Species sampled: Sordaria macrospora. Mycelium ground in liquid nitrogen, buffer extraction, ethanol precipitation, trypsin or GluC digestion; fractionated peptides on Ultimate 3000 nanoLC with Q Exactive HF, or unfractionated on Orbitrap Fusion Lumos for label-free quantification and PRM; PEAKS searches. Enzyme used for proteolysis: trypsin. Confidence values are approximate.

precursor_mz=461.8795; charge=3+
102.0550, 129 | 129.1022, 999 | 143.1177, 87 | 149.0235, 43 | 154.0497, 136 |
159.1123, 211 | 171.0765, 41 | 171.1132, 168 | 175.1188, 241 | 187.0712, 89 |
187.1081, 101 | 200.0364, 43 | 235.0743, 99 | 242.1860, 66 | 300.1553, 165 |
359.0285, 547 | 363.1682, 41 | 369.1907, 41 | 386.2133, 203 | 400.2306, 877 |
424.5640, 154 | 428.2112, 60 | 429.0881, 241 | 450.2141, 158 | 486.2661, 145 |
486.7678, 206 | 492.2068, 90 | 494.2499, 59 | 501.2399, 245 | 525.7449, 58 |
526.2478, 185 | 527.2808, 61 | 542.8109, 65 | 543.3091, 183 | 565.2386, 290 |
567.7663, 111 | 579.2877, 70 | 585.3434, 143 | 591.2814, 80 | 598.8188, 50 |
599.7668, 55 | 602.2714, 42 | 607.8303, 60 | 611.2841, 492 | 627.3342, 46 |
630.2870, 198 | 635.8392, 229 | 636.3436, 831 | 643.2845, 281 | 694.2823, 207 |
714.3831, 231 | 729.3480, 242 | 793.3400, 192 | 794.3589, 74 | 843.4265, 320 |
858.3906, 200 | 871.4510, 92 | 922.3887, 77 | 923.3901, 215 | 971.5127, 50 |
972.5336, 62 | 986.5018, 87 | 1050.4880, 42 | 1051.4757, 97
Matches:
* VSM[+15.9949]KEVEDQM[+15.9949]R (90%)
Formula: C54H94N16O22S2
Theoretical neutral mass: 1382.6170 Da
Mass error: -0.2 ppm
Backbone bonds with an ion: 8 of 10
Precursor neutral mass: 1382.617 Da
Order not fixed by the main ion series: V1-S2, Q9-M10
Interpreted peaks:
immonium E: 102.06
a2: 159.11
y1: 175.12
b2: 187.11
y3-64: 386.21
y3: 450.21
y4-64: 501.24
y8^2: 525.74
b5-64: 527.28
y4: 565.24
b5: 591.28
y5-64: 630.29
y5: 694.28
y6-64: 729.35
y6: 793.34
y7-64: 858.39
y7: 922.39
y8: 1050.49
Likely also present: LGEIKEEGKPQR (3+), giving b2 171.11, b3 300.16, y3 400.23, y5 585.34, y7 843.43